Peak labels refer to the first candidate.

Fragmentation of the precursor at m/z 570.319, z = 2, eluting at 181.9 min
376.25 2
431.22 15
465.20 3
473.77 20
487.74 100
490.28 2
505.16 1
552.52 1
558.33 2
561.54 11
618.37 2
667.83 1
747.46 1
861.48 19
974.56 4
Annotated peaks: 618.37 b3 +[+229.1629]-FIQ; 747.46 b4 +E; 861.48 b5 +N; 974.56 b6 +I; 376.25 y3-NH3; 561.54 precursor-H2O^2+
Proposed peptide: [+229.1629]-FIQENIF
Estimated probability: 0.99
PTMs: a TMT 6/10/11-plex tag on the N-terminus
Elemental formula: C52[13C]4H83N10[15N]O14
Matched intensity: 22%
Order not shown by the fragments: F1-Q3

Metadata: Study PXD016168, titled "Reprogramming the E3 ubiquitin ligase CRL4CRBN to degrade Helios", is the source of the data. Sample from Homo sapiens. The sample: run type: fraction series; strain: Jurkat; material: cells; health: T-cell acute lymphoblastic leukemia cell line; time: 4 hours; tmt channels: vehicle (DMSO) x3, ALV1 1 µM, ALV2 1 µM; fraction: 3. The protein sample was treated with trypsin for digestion. Recorded with CID fragmentation (instrument: Orbitrap Fusion Lumos). Fragments were measured at unit resolution, so match them within 0.5 m/z.